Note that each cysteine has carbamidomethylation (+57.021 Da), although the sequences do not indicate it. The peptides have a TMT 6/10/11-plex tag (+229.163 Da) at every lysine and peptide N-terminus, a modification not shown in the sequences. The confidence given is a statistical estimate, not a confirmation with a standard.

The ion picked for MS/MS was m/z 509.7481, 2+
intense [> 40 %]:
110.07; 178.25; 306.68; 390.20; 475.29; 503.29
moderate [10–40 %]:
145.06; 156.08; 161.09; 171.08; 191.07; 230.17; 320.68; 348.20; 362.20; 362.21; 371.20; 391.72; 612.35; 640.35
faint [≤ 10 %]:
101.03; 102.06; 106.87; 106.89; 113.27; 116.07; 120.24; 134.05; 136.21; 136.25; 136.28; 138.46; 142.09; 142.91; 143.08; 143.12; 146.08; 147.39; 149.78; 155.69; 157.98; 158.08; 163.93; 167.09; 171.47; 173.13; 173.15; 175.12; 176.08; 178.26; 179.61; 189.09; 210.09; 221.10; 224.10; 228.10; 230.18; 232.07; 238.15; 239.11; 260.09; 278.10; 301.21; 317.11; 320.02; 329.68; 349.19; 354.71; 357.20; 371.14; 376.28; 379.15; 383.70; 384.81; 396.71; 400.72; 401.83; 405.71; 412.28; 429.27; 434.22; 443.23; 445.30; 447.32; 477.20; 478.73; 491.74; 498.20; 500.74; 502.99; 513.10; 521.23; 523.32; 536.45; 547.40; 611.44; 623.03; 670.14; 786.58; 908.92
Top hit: CIHTSGD
Confidence: 98%
Molecular formula: C38[13C]4H68N11[15N]O15S | Precursor error: +6.3 ppm | Intensity explained: 52% | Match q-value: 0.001 | Protein match: Precorrin-8X methylmutase CbiC/CobH (Dhaf_1303, B8G241) | Peptide ends: one end was not made by the enzyme
Interpreted peaks: 110.07: immonium H; 134.05: y1+; 145.06: internal SG; 161.09: internal TS-CO; 171.08: internal TS-H2O; 189.09: internal TS; 191.07: y2+; 221.10: internal HT-H2O; 230.17: tag ion; 239.11: internal HT; 260.09: y3-H2O+; 278.10: y3+; 362.20: b4-H2O++; 362.21: a1+; 371.20: b4++; 379.15: y4+; 390.20: b1+; 405.71: b5-H2O++; 434.22: b6-H2O++; 443.23: b6++; 475.29: a2+; 498.20: y5-H2O+; 500.74: precursor-H2O++; 503.29: b2+; 612.35: a3+; 640.35: b3+

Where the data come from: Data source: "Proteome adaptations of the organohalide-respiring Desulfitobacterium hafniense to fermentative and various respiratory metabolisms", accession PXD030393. Source organism: Desulfitobacterium hafniense DCB-2. Recorded for this sample: strain: DCB-2; material: cells; extract: OFF-Gel peptide fraction; fraction: 05. Enzymatic digestion was performed using trypsin. Fragmentation was carried out by HCD, with Orbitrap Fusion Lumos as the instrument.